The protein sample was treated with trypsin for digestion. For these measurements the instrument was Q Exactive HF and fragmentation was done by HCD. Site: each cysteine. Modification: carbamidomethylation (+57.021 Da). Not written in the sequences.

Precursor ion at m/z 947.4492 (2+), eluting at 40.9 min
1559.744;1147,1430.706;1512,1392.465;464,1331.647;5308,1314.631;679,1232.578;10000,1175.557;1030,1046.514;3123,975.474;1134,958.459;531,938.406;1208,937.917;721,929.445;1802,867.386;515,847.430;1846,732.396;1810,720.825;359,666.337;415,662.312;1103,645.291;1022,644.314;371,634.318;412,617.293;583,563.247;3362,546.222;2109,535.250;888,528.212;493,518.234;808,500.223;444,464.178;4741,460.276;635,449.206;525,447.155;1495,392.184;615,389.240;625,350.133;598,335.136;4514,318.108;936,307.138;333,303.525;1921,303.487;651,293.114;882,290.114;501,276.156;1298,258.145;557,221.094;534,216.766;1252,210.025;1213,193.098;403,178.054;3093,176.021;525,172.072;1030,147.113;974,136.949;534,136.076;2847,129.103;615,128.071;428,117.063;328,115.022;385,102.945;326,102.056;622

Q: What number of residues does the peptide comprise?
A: Number of residues: 18.

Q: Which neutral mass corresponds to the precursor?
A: By the relation M = (m/z − 1.00728) × 2, M is 1892.884 Da.

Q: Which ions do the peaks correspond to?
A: 147.113 is y1 +K, 276.156 is y2 +E, 389.240 is y3 +I, 460.276 is y4 +A, 732.396 is y7 +GSQ, 975.474 is y9 +QD, 1046.514 is y10 +A, 1175.557 is y11 +E, 1232.578 is y12 +G, 1331.647 is y13 +V, 1430.706 is y14 +V, 172.072 is b2 +NG, 335.136 is b3 +Y, 464.178 is b4 +E, 563.247 is b5 +V, 662.312 is b6 +V, 129.103 is y1-H2O, 258.145 is y2-H2O, 1314.631 is y13-NH3, 318.108 is b3-NH3, 447.155 is b4-NH3, 546.222 is b5-NH3, 645.291 is b6-NH3, 307.138 is a3, 535.250 is a5, 634.318 is a6, 193.098 is int. GY-CO, 221.094 is int. GY, 293.114 is int. YE, 350.133 is int. GYE, 392.184 is int. YEV, 449.206 is int. GYEV, 102.056 is immonium E, 136.076 is immonium Y

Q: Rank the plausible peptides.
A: NGYEVVGEAQDGSQAIEK (prob. 99%)